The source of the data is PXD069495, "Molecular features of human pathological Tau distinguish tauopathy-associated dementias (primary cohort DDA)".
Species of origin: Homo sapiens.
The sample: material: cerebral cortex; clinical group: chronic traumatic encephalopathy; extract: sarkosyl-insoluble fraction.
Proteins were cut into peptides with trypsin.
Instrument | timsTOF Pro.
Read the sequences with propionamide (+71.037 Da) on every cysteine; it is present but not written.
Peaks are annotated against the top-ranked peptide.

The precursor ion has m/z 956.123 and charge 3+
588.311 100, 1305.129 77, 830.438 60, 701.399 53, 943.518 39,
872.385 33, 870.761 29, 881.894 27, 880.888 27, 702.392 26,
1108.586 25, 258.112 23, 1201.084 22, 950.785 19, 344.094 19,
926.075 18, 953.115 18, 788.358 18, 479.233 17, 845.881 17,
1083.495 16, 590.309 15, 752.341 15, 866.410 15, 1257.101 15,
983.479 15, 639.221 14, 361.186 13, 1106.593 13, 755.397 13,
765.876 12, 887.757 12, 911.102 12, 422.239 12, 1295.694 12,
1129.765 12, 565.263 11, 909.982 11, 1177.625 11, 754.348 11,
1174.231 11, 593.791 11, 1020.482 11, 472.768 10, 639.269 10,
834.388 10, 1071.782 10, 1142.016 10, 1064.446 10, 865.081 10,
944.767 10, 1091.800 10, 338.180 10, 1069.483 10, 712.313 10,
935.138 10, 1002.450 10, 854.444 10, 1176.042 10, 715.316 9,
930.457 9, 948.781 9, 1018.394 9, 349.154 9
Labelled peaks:
361.186  y3
588.311  y6
701.399  y7
830.438  y8
943.518  y9
1106.593  y10
1177.625  y11
1305.129  y23(2+)
258.112  b2
712.313  b6
788.358  b13(2+)
880.888  b15(2+)
1083.495  b18(2+)
565.263  b5-H2O
715.316  b12-H2O(2+)
872.385  b15-NH3(2+)
349.154  int(NAY)
Leading candidate: EQPLDEEMKEAFQNAYLELGGLGER, 90%
Elemental formula: C124H192N32O44S
Theoretical neutral mass: 2865.3491 Da
Intensity explained: 45%
Backbone bonds with an ion: 10 of 24
Protein: Sodium/potassium-transporting ATPase subunit alpha-3 (ATP1A3, P13637)
Organism: Homo sapiens
Observed mass: 2865.347 Da